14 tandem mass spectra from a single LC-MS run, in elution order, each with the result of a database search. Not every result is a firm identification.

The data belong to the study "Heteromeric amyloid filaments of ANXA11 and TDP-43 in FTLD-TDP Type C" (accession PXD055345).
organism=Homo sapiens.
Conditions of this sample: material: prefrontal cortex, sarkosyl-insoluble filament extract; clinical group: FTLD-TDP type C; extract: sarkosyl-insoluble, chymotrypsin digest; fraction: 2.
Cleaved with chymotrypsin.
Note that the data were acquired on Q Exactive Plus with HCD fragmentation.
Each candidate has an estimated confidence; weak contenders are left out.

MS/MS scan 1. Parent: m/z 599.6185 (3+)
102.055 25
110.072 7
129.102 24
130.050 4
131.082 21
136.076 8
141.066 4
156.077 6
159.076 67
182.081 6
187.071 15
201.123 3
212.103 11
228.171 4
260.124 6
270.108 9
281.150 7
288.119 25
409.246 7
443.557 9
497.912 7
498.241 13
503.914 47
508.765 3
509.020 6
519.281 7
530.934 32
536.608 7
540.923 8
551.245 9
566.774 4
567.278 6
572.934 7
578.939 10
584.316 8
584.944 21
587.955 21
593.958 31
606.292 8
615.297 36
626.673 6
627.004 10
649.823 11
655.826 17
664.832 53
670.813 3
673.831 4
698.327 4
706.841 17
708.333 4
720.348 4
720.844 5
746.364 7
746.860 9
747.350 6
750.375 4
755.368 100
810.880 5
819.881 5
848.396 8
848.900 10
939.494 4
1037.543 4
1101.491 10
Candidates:
  TGEPNTC[+57.0215]PRC[+57.0215]SKKVY [99%]
Mods: carbamidomethylation on C7 and carbamidomethylation on C10
Molecular formula: C74H121N23O25S2
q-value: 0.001
Taxon: Homo sapiens
Identified fragments:
imm E: 102.055
a2: 131.082
imm Y: 136.076
b2-H2O: 141.066
b2: 159.076
y1: 182.081
a3: 260.124
b3-H2O: 270.108
y2: 281.150
b3: 288.119
y3: 409.246
y12 3+: 503.914
y8 2+: 519.281
y10 2+: 649.823
y11-NH3 2+: 698.327
y11 2+: 706.841
y12-H2O 2+: 746.364
y12-NH3 2+: 746.860
y12 2+: 755.368
y13-H2O 2+: 810.880
y13 2+: 819.881
y14 2+: 848.396
y14 2+ isotope: 848.900
y8: 1037.543

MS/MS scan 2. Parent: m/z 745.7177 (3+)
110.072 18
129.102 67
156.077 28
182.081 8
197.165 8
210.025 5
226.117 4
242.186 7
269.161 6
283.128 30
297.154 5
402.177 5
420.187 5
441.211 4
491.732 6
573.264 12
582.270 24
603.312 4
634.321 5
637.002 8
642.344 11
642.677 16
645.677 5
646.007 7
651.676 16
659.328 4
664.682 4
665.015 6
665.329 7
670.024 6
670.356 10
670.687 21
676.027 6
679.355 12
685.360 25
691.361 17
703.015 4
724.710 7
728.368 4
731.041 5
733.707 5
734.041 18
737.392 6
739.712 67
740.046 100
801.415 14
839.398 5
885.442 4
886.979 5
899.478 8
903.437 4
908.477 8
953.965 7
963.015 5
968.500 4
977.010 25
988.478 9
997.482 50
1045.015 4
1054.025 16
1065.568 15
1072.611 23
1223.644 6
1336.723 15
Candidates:
  KISTKSVGRDEREDITHTY [99%]
Mods: none
Molecular formula: C94H155N29O34
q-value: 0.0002
Taxon: Homo sapiens
Identified fragments:
imm H: 110.072
y1: 182.081
b2: 242.186
y2: 283.128
y3-H2O: 402.177
y3: 420.187
y9-H2O 2+: 573.264
y9 2+: 582.270
y5: 634.321
y18 3+: 703.015
parent-H2O 3+: 739.712
parent-NH3 3+: 740.046
b14 2+: 801.415
y14 2+: 839.398
b16-H2O 2+: 899.478
y15 2+: 903.437
b16 2+: 908.477
y16 2+: 953.965
b17-NH3 2+: 968.500
b17 2+: 977.010
y17-H2O 2+: 988.478
y17 2+: 997.482
y18-H2O 2+: 1045.015
y18 2+: 1054.025
b10: 1072.611

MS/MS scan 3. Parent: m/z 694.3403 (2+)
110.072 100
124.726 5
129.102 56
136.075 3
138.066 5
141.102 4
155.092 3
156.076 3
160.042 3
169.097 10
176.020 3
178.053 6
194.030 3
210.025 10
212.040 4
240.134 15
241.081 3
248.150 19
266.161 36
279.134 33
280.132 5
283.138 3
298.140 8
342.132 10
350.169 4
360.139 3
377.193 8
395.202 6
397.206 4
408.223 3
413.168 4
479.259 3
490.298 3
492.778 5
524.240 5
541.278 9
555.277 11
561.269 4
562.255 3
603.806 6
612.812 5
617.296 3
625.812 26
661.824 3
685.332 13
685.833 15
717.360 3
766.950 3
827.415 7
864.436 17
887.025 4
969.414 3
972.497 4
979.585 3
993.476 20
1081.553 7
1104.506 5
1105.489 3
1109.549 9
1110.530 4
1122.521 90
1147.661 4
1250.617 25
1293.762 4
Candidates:
  HKEEFRPNAPY [99%]
Mods: none
Molecular formula: C63H90N18O18
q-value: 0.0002
Taxon: Homo sapiens
Identified fragments:
imm H: 110.072
imm Y: 136.075
internal AP-CO: 141.102
internal AP: 169.097
b2-H2O: 248.150
b2: 266.161
y2: 279.134
internal PNA: 283.138
y3: 350.169
b3-H2O: 377.193
b3: 395.202
b4: 524.240
b9 2+: 555.277
y5: 561.269
b10 2+: 603.806
y10-NH3 2+: 617.296
y10 2+: 625.812
parent-H2O 2+: 685.332
parent-NH3 2+: 685.833
y6: 717.360
b6: 827.415
y7: 864.436
y8: 993.476
a9: 1081.553
y9-H2O: 1104.506
y9-NH3: 1105.489
b9: 1109.549
y9: 1122.521
y10: 1250.617

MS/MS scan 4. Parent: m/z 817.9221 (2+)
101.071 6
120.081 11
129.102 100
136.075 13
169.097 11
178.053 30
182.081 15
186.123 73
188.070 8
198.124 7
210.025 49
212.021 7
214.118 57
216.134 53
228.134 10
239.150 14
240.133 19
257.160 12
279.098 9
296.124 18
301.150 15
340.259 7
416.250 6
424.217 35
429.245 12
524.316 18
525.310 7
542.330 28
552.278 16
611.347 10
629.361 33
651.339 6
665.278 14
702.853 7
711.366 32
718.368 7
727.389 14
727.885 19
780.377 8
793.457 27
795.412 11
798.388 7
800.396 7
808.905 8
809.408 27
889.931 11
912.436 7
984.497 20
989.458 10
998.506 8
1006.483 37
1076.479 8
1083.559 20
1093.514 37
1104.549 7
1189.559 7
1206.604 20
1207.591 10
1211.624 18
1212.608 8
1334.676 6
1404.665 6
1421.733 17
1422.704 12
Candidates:
  NVSKLSPEEVQKNY [99%]
Mods: none
Molecular formula: C71H115N19O25
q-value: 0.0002
Identified fragments:
imm Q: 101.071
imm Y: 136.075
y1: 182.081
a2: 186.123
internal SK-H2O: 198.124
b2: 214.118
internal SK: 216.134
internal VQ: 228.134
internal QK: 257.160
y2-NH3: 279.098
y2: 296.124
b3: 301.150
internal SKLS: 416.250
y3: 424.217
b4: 429.245
b5-H2O: 524.316
b5: 542.330
y4: 552.278
b6-H2O: 611.347
b6: 629.361
y5: 651.339
y12-NH3 2+: 702.853
y12 2+: 711.366
b13 2+: 727.389
b13 2+ isotope: 727.885
parent-NH3 2+: 809.408
b9: 984.497
y8-NH3: 989.458
y8: 1006.483
y9-NH3: 1076.479
b10: 1083.559
y9: 1093.514
y10-NH3: 1189.559
y10: 1206.604
b11: 1211.624
y12: 1421.733

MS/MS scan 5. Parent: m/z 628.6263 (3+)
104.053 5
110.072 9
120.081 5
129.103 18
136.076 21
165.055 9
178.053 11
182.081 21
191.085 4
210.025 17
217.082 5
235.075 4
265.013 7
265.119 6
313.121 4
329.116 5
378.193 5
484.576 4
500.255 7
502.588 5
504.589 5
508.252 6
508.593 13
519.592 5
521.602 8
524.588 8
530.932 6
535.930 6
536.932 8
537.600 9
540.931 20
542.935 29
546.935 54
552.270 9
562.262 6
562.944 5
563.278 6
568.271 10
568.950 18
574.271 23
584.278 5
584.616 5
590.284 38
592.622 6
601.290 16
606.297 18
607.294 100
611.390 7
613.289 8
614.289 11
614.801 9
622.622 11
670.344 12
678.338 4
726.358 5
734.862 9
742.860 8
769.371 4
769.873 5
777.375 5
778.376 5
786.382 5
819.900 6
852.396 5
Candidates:
  DERTPRLMPDKESM[+15.9949]Y [60%]
  DERTPRLM[+15.9949]PDKESMY [35%]
The fragments leave the site open.
Taxon: Homo sapiens
Identified fragments for the first candidate:
imm M: 104.053
imm Y: 136.076
y1: 182.081
a2: 217.082
y2-CH4SO: 265.119
y2: 329.116
b6 2+: 378.193
b8 2+: 500.255
y14 3+: 590.284
b10 2+: 606.297
parent-CH4SO 3+: 607.294
parent-H2O 3+: 622.622
b11 2+: 670.344
b12-NH3 2+: 726.358
b12 2+: 734.862
b13-H2O 2+: 769.371
b13-NH3 2+: 769.873
b13 2+: 778.376

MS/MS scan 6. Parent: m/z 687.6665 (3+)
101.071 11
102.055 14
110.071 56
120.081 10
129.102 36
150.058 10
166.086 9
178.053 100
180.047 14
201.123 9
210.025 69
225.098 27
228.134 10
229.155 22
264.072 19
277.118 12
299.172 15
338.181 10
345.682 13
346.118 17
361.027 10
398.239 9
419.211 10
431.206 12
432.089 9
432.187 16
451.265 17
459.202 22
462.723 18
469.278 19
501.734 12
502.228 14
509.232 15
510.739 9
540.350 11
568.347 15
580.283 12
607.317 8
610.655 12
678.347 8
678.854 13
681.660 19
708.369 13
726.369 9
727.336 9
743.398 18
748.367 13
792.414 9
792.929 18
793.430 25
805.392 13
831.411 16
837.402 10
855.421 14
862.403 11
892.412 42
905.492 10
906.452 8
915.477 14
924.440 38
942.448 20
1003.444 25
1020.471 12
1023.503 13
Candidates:
  HSIISSTESVQGSTSKHEF [99%]
Mods: none
Molecular formula: C87H137N25O33
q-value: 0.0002
Taxon: Homo sapiens
Identified fragments:
imm Q: 101.071
imm E: 102.055
imm H: 110.071
imm F: 120.081
y1: 166.086
internal SI: 201.123
b2: 225.098
internal VQ: 228.134
y2-H2O: 277.118
b3: 338.181
b8-H2O 2+: 419.211
y3: 432.187
b4: 451.265
b9-H2O 2+: 462.723
y9-H2O 2+: 501.734
y9-NH3 2+: 502.228
y9 2+: 510.739
b6-H2O: 607.317
parent-H2O 3+: 681.660
b7-H2O: 708.369
b7: 726.369
y6: 748.367
b8-H2O: 837.402
b8: 855.421
y16 2+: 862.403
y8: 892.412
b9-H2O: 924.440
b9: 942.448
y9-NH3: 1003.444
y9: 1020.471
b10-H2O: 1023.503

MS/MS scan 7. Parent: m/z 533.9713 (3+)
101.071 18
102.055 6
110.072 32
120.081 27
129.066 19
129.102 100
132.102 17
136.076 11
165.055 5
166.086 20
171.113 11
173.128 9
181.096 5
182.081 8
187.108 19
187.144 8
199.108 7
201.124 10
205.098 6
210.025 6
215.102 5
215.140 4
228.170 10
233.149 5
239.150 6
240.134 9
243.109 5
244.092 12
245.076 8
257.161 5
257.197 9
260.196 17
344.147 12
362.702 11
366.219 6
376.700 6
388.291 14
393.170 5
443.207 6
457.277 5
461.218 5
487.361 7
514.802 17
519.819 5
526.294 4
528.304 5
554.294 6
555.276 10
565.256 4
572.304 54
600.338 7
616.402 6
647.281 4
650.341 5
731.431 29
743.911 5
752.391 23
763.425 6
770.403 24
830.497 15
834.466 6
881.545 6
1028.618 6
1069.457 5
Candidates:
  KQSLDPTVDEVKKL [99%]
Mods: none
Molecular formula: C70H122N18O24
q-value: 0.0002
Taxon: Homo sapiens
Identified fragments:
imm Q: 101.071
imm E: 102.055
b2-H2O 2+: 120.081
y1: 132.102
internal PT-CO: 171.113
internal SL-CO: 173.128
internal PT-H2O: 181.096
internal VD-CO: 187.108
internal PT: 199.108
internal SL: 201.124
internal VD: 215.102
internal VK: 228.170
b2-H2O: 239.150
b2-NH3: 240.134
internal DE: 245.076
b2: 257.161
internal KK: 257.197
y2: 260.196
internal VDE: 344.147
y6 2+: 366.219
b7-H2O 2+: 376.700
y3: 388.291
b4: 457.277
y4: 487.361
y9 2+: 514.802
b5-H2O: 554.294
b5-NH3: 555.276
b5: 572.304
y5: 616.402
y6: 731.431
b7-H2O: 752.391
b7: 770.403
y7: 830.497

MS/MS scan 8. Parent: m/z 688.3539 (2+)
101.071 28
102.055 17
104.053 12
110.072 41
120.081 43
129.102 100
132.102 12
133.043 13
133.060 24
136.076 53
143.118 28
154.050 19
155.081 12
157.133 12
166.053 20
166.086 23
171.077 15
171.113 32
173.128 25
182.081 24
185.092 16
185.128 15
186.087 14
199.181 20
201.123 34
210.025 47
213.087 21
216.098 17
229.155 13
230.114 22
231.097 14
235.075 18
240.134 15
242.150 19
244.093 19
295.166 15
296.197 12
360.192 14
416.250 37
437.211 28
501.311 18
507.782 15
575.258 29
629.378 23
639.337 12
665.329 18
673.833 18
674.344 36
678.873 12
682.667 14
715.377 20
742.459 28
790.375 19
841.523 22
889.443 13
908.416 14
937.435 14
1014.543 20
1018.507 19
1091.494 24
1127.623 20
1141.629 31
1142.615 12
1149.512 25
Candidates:
  SM[+15.9949]GNEVLQNRVL [90%]
Mods: oxidation on M2
Molecular formula: C56H98N18O20S
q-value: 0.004
Taxon: Homo sapiens
Identified fragments:
imm Q: 101.071
imm E: 102.055
imm M: 104.053
y1: 132.102
b2-CH4SO: 171.077
b2: 235.075
y4: 501.311
y5: 629.378
y6: 742.459
y7: 841.523
y10: 1141.629

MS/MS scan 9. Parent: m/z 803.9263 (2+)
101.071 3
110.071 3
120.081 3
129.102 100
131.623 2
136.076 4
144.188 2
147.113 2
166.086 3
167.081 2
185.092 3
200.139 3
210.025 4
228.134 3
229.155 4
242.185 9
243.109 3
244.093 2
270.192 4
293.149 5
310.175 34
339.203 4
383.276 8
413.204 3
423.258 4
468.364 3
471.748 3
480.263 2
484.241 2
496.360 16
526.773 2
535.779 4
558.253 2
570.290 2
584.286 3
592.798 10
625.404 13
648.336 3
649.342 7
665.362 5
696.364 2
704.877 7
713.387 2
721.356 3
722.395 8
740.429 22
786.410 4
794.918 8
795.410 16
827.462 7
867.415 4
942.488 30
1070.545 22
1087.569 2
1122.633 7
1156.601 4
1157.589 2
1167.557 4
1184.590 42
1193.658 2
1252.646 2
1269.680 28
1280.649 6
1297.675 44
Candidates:
  RILIEDSDQNLKY [99%]
Mods: none
Molecular formula: C70H115N19O24
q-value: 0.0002
Taxon: Homo sapiens
Identified fragments:
imm Q: 101.071
imm Y: 136.076
internal NL-CO: 200.139
internal NL: 228.134
internal LK: 242.185
internal QN: 243.109
internal DQ: 244.093
b2: 270.192
y2-NH3: 293.149
y2: 310.175
b3: 383.276
y3: 423.258
a4: 468.364
b8 2+: 471.748
b4: 496.360
b9-H2O 2+: 526.773
b9 2+: 535.779
b10-NH3 2+: 584.286
b10 2+: 592.798
b5: 625.404
y5-NH3: 648.336
b11 2+: 649.342
y5: 665.362
b12-NH3 2+: 704.877
b12 2+: 713.387
b6: 740.429
parent-H2O 2+: 794.918
parent-NH3 2+: 795.410
b7: 827.462
y7: 867.415
b8: 942.488
b9: 1070.545
a10: 1156.601
b10-NH3: 1167.557
b10: 1184.590
a11: 1269.680
b11-NH3: 1280.649
b11: 1297.675

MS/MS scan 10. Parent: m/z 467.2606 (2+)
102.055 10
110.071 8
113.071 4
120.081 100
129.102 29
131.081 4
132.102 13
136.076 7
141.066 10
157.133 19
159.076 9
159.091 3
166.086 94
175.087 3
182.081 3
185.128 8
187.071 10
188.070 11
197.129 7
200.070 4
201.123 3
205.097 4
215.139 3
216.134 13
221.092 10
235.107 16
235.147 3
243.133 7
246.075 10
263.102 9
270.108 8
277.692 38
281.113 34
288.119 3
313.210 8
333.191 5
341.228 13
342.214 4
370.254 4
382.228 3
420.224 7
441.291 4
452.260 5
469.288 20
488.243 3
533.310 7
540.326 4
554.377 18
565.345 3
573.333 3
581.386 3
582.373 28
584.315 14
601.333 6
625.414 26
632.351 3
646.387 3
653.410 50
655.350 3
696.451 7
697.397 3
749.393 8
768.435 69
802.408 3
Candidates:
  ALRQIADF [99%]
Mods: none
Molecular formula: C42H68N12O12
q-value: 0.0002
Taxon: Homo sapiens
Identified fragments:
imm F: 120.081
a2: 157.133
internal AD-CO: 159.076
y1: 166.086
b2: 185.128
internal AD: 187.071
b4 2+: 235.147
y2-H2O: 263.102
y2: 281.113
b3: 341.228
a4: 441.291
b4-NH3: 452.260
b4: 469.288
a5: 554.377
b5-NH3: 565.345
b5: 582.373
a6: 625.414
b6: 653.410
y6: 749.393
b7: 768.435

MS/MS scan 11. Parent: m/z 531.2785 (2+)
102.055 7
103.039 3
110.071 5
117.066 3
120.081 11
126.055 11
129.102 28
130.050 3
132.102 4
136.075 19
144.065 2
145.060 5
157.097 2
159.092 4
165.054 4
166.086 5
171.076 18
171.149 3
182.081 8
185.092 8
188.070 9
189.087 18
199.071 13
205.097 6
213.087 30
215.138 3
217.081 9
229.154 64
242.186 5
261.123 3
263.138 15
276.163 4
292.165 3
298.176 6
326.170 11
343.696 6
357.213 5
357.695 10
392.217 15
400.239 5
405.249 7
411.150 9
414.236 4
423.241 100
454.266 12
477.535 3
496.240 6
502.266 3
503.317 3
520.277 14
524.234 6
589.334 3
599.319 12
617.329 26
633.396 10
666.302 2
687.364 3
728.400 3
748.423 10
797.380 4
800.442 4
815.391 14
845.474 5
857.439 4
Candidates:
  ESPDIKYPL [99%]
Mods: none
Molecular formula: C49H76N10O16
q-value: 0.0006
Taxon: Homo sapiens
Identified fragments:
a1: 102.055
y1: 132.102
imm Y: 136.075
internal SP-CO: 157.097
internal SP: 185.092
a2: 189.087
b2-H2O: 199.071
internal PD: 213.087
b2: 217.081
y2: 229.154
internal IK: 242.186
internal YP: 261.123
internal KY: 292.165
internal PDI: 326.170
internal DIK: 357.213
y3: 392.217
internal IKY: 405.249
b4-H2O: 411.150
y7-H2O 2+: 414.236
y7 2+: 423.241
internal PDIK: 454.266
internal DIKY: 520.277
b5-H2O: 524.234
internal PDIKY: 617.329
y5: 633.396
y6: 748.423
b7-H2O: 815.391
y7: 845.474

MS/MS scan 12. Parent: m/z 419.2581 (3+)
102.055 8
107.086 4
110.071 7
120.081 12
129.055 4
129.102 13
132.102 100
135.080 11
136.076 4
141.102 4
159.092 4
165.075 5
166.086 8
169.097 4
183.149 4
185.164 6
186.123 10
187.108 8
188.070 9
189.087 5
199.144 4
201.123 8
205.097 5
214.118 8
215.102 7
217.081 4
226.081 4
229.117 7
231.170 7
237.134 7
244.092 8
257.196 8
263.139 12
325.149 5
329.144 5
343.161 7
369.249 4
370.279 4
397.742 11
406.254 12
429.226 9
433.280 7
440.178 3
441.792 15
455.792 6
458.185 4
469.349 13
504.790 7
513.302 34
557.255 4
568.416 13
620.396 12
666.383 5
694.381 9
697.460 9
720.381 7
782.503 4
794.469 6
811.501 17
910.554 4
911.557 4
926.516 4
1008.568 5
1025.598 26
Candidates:
  KKLVVENVDVL [99%]
Mods: none
Molecular formula: C57H102N14O17
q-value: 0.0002
Taxon: Homo sapiens
Identified fragments:
imm E: 102.055
b2 2+: 129.102
y1: 132.102
internal NV-CO: 186.123
internal VD-CO: 187.108
internal VV: 199.144
internal VE-CO: 201.123
internal NV: 214.118
internal VD: 215.102
internal EN-H2O: 226.081
internal VE: 229.117
y2: 231.170
internal EN: 244.092
b2: 257.196
internal VEN-H2O: 325.149
internal NVD: 329.144
internal VEN: 343.161
b3: 370.279
b7-NH3 2+: 397.742
b7 2+: 406.254
b8 2+: 455.792
internal ENVD: 458.185
b4: 469.349
b9-NH3 2+: 504.790
b9 2+: 513.302
b5: 568.416
b6: 697.460
b7-NH3: 794.469
b7: 811.501
b9-NH3: 1008.568
b9: 1025.598

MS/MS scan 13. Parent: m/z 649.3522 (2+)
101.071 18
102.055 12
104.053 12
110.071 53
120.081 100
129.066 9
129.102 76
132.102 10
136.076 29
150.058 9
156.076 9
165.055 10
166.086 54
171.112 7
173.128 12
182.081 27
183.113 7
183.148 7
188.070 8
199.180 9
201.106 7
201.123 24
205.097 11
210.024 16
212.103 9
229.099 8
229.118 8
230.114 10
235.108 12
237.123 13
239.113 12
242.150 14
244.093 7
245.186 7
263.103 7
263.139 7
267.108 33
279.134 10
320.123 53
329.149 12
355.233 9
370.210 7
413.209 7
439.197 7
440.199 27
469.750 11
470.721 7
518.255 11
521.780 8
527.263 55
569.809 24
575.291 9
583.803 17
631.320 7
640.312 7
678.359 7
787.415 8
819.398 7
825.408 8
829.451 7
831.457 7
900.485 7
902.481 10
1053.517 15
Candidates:
  HELSKTELDIL [98%]
Mods: none
Molecular formula: C57H96N14O20
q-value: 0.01
Taxon: Homo sapiens
Identified fragments:
imm E: 102.055
imm H: 110.071
y1: 132.102
a2: 239.113
y2: 245.186
b2: 267.108
b7 2+: 413.209
b8 2+: 469.750
b9-H2O 2+: 518.255
b9 2+: 527.263
b10-NH3 2+: 575.291
b10 2+: 583.803
b6-H2O: 678.359
b7: 825.408
b9: 1053.517

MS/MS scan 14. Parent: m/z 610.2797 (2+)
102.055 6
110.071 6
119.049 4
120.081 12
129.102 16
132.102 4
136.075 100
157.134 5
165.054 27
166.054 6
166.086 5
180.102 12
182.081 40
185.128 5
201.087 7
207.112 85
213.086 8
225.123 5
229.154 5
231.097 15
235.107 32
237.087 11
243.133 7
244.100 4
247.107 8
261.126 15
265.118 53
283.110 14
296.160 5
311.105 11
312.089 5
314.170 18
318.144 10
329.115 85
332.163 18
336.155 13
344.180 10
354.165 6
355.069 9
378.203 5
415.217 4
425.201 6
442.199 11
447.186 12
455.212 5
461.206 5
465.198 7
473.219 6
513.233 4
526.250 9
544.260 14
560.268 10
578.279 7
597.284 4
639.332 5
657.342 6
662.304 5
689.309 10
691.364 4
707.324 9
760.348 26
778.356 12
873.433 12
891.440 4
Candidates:
  AYTELEAIM[+15.9949]Y [99%]
Mods: oxidation on M9
Molecular formula: C55H82N10O19S
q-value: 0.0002
Taxon: Homo sapiens
Identified fragments:
imm E: 102.055
imm Y: 136.075
internal AI-CO: 157.134
y1: 182.081
internal AI: 185.128
internal EA: 201.087
a2: 207.112
internal TE-H2O: 213.086
internal EL-H2O: 225.123
internal TE: 231.097
b2: 235.107
internal EL: 243.133
internal IM[+15.9949]: 261.126
y2-CH4SO: 265.118
internal LEA-H2O: 296.160
y2-H2O: 311.105
internal LEA: 314.170
b3-H2O: 318.144
y2: 329.115
internal AIM[+15.9949]: 332.163
b3: 336.155
internal TEL: 344.180
y3-CH4SO: 378.203
y3: 442.199
b4-H2O: 447.186
internal EAIM[+15.9949]: 461.206
b4: 465.198
internal TELE: 473.219
y4: 513.233
b5-H2O: 560.268
b5: 578.279
b6-H2O: 689.309
y6-CH4SO: 691.364
b6: 707.324
b7-H2O: 760.348
b7: 778.356
b8-H2O: 873.433
b8: 891.440